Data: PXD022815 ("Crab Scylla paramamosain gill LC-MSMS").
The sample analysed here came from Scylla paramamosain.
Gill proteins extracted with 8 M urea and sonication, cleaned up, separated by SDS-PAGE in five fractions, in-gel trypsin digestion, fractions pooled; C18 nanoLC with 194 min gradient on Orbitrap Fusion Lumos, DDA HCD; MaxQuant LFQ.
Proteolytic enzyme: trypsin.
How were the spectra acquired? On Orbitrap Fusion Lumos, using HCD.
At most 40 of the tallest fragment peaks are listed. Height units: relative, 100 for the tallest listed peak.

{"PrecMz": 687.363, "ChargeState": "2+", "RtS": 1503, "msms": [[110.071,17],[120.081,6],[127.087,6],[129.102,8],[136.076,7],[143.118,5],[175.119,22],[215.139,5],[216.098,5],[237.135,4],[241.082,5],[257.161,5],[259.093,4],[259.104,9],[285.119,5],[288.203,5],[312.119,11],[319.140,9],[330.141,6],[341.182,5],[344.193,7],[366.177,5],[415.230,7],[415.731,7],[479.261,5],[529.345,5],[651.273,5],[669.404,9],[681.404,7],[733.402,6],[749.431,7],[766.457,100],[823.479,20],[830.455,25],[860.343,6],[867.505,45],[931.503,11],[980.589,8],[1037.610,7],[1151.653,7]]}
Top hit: ASGGGITPGM[Oxidation]QLIR, highly likely; else ASGGGITP[Oxidation]GMQLIR, less likely
Mods: oxidation on M10; Elemental formula: C57H100N18O19S; Monoisotopic mass: 1372.7133 Da; Intensity explained: 62%; Bond coverage: 8 of 13; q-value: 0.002; From protein: FAD-binding FR-type domain-containing protein (O3P69_005147, A0AAW0UE41); Measured neutral mass: 1372.711 Da; Cleavage: one end was not made by the enzyme; Order taken from the database: A1-G3, G9-M10, Q11-L12
Marked peaks (best match): 175.119 [y1], 216.098 [b3], 259.104 [SGGG internal], 288.203 [y2], 330.141 [b5], 415.731 [y7^2], 529.345 [y4], 669.404 [y6-CH4SO], 733.402 [y6], 766.457 [y7-CH4SO], 830.455 [y7], 867.505 [y8-CH4SO], 931.503 [y8], 980.589 [y9-CH4SO], 1037.610 [y10-CH4SO], 1151.653 [y12-CH4SO]